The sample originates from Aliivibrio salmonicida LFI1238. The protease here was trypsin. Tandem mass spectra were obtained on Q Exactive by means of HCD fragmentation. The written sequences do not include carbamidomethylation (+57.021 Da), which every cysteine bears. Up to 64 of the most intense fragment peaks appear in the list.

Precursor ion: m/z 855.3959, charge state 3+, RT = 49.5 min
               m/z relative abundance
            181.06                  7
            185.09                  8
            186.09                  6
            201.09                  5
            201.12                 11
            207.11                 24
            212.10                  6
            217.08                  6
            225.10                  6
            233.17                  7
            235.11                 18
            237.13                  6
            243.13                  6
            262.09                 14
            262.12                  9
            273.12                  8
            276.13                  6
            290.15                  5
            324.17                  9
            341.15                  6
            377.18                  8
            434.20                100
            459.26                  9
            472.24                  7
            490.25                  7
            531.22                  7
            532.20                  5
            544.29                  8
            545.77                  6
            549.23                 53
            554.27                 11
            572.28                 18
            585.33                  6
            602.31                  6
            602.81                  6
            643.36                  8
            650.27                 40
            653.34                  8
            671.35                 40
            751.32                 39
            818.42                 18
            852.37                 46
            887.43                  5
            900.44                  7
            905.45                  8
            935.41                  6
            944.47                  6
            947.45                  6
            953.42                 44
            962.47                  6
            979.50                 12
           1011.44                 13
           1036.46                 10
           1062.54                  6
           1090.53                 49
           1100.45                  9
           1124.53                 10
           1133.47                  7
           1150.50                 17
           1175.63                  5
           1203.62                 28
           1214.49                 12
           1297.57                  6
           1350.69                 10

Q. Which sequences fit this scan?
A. SFLSHVFSGQLFNM[Oxidation]TTTTN[Deamidated]GSDR
Estimated confidence: 99%
Other possibilities: -

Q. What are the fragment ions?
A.
ion	m/z
y4	434.20
y5	549.23
b10	1090.53
y8	852.37
y9	953.42
y6	650.27
b6	671.35
y7	751.32
b11	1203.62
a2	207.11
b5	572.28
b7	818.42
b2	235.11
y11-CH4SO	1150.50
int NM[Oxidation]	262.09
y11	1214.49
int LS	201.12
b5-H2O	554.27
b12	1350.69
y10-CH4SO	1036.46
int SHV	324.17
int FN	262.12
y10	1100.45
b8	905.45
a5	544.29
b6-H2O	653.34
a6	643.36
y2-NH3	273.12
y3	377.18
y5-H2O	531.22
int TN[Deamidated]	217.08
y12-CH4SO	1297.57
b10 2+	545.77
int HV	237.13
int SH	225.10
b9	962.47
y9-H2O	935.41
int GQ	186.09
a10	1062.54
b11 2+ M+1	602.81
b9-H2O	944.47
b11 2+	602.31
y5-NH3	532.20
a11	1175.63
b8-H2O	887.43
y2	290.15

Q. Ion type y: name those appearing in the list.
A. y2, y3, y4, y5, y6, y7, y8, y9, y10 and y11.

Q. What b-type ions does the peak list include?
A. b2, b5, b6, b7, b8, b9, b10, b11 and b12.

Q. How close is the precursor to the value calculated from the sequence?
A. By calculation the m/z is 855.3956, which means an error of +0.4 ppm.

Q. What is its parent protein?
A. Na(+)-translocating NADH-quinone reductase subunit A (nqrA, B6EIC3), residues 350 to 372.